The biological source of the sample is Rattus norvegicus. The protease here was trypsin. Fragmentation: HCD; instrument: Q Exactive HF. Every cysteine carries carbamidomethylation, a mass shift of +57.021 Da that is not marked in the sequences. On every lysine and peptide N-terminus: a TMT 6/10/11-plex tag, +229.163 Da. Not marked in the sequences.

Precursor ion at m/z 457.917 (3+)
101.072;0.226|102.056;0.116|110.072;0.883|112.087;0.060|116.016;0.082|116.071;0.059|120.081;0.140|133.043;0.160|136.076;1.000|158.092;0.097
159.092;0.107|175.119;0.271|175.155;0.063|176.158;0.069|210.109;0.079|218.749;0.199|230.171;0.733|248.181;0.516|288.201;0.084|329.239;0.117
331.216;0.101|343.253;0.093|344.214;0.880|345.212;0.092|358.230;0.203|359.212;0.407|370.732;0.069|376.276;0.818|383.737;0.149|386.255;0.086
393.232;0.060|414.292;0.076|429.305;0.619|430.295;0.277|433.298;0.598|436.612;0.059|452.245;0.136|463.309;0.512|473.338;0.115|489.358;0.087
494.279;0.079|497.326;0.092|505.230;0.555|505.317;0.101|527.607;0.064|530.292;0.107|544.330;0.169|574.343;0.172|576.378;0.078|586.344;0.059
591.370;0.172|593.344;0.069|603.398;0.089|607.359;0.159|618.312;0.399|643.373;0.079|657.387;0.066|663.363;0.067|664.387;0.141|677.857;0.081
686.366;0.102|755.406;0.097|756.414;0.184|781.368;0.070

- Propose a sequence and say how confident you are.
  CDIYQSK - near certain

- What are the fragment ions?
  - 376.276: y1+
- 463.309: y2+
- 591.370: y3+
- 505.230: b2+
- 618.312: b3+
- 781.368: b4+
- 574.343: y3-NH3+
- 452.245: prec-NH3+++
- 101.072: immonium Q
- 133.043: immonium C(cam)
- 136.076: immonium Y
- 230.171: intact tag

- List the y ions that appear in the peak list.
  y1, y2 and y3.

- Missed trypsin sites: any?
  The peptide contains none.

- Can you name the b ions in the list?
  b2, b3 and b4.